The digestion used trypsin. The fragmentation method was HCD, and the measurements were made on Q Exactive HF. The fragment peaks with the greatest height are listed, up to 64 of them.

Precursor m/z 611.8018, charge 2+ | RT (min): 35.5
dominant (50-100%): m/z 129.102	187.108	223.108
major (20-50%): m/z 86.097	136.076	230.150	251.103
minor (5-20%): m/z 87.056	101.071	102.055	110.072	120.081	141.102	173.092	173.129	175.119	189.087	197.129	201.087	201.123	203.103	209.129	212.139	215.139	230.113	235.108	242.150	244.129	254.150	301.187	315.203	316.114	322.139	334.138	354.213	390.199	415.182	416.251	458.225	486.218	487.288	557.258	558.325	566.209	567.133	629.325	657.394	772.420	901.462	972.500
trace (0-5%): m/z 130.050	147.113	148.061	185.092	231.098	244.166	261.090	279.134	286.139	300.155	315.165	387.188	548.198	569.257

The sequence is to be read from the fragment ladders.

Charge 2+ and m/z 611.8018 put the neutral mass of the precursor at 1221.589 Da.

y series, C-terminal end first, starting from the mass of water plus a proton (19.018):
y2 187.108: +168.090 = a gap, perhaps A + P
y3 315.203: +128.095 = K
y4 416.251: +101.048 = T
y5 487.288: +71.037 = A
y6 558.325: +71.037 = A
y7 657.394: +99.069 = V
y8 772.420: +115.026 = D
y9 901.462: +129.042 = E
y10 972.500: +71.038 = A
The gap from the last y ion to the whole peptide (MH+) is 250.10, which corresponds to a gap, perhaps S + Y

Reading the b ions from the N-terminus, with a proton (1.007) as the start:
b2 251.103: +250.096 = a gap, perhaps S + Y
b3 322.139: +71.036 = A
b5 566.209: +244.070 = a gap, perhaps D + E, or M(+15.99) + P

That gives (250.096 Da)AEDVAATK(168.090 Da); these steps do not settle the rest.

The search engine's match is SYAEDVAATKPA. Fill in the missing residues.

Gap 250.096 -> SY (250.095)
Gap 168.090 -> PA (168.090)
Its calculated mass is 1221.588 Da, and the precursor gives 1221.589.

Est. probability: 99%
Peak identities: 187.108 (y2) | 315.203 (y3) | 416.251 (y4) | 487.288 (y5) | 558.325 (y6) | 657.394 (y7) | 772.420 (y8) | 901.462 (y9) | 972.500 (y10) | 251.103 (b2) | 322.139 (b3) | 566.209 (b5) | 548.198 (b5-H2O) | 223.108 (a2) | 173.092 (internal AT) | 201.087 (internal AE) | 212.139 (internal TK-H2O) | 230.150 (internal TK) | 235.108 (internal YA) | 242.150 (internal VAA) | 244.129 (internal AAT) | 286.139 (internal DVA) | 301.187 (internal ATK) | 316.114 (internal AED) | 415.182 (internal AEDV) | 102.055 (imm E) | 136.076 (imm Y)